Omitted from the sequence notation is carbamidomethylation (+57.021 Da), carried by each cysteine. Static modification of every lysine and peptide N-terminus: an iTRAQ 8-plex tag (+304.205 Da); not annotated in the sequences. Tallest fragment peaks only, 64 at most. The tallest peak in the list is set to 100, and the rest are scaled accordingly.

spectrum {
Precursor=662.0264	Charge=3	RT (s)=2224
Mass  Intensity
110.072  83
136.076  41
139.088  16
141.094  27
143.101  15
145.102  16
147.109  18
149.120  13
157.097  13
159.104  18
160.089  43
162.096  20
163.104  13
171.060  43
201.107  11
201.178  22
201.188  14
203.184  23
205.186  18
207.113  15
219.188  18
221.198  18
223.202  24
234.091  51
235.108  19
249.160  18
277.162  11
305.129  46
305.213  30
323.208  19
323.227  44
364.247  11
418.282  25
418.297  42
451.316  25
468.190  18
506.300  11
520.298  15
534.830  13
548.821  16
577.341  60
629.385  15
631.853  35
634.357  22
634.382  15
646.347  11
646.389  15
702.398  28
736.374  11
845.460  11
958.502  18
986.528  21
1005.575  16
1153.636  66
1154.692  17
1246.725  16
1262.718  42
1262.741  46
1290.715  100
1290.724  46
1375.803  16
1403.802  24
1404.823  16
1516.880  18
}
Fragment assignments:
y1 451.32
y6++ 506.30
y8 1153.64
y8++ 577.34
b9 1290.72
a9 1262.72
imm(H) 110.07
Possible peptides: {"FHNQAAAFVDQK": 0.30}
Measured neutral mass: 1983.057 Da

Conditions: The sample analysed here came from Mus musculus. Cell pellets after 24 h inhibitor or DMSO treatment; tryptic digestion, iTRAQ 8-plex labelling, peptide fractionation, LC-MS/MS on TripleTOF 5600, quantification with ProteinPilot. The sample: material: cultured fibroblast cells; time: 24 h treatment; medium: DMEM with 10% fetal bovine serum; mixed in run: normal NIH-3T3 and Ras-transformed NIH-3T3 cells treated with vehicle (DMSO), geldanamycin, PU-H71 or pochoxime A. The digesting enzyme was trypsin. Instrument used: TripleTOF 5600.